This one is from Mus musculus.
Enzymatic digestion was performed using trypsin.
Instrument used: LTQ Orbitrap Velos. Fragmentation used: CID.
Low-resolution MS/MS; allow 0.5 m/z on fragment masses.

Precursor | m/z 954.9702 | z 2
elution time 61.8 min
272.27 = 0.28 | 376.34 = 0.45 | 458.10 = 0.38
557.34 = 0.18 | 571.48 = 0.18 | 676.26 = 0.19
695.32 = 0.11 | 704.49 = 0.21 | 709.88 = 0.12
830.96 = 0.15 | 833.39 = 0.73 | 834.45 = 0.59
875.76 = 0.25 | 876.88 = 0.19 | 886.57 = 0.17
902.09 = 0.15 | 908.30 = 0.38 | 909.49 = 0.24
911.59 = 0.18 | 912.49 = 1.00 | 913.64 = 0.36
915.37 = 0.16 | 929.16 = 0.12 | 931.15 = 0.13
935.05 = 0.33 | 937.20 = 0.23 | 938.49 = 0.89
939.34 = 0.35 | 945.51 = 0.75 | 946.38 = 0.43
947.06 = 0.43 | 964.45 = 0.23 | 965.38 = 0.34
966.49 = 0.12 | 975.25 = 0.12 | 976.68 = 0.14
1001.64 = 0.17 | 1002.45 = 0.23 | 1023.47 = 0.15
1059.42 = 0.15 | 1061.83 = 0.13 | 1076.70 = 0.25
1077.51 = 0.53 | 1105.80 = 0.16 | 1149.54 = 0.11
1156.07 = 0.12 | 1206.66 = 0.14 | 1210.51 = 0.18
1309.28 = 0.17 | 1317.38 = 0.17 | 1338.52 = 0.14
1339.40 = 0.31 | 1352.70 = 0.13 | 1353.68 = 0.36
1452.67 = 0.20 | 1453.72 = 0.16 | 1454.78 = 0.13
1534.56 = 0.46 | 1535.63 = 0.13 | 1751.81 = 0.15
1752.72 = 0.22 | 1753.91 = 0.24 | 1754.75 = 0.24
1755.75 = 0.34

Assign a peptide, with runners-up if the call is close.
(+229.16)-C(+125.05)VFEMPNENDK(+229.16)
How sure: 99%

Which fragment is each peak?
945.51 -> y6; 833.39 -> b4; 376.34 -> y1; 946.38 -> y6+i; 458.10 -> b1; 964.45 -> b5; 704.49 -> b3; 557.34 -> b2; 1352.70 -> y9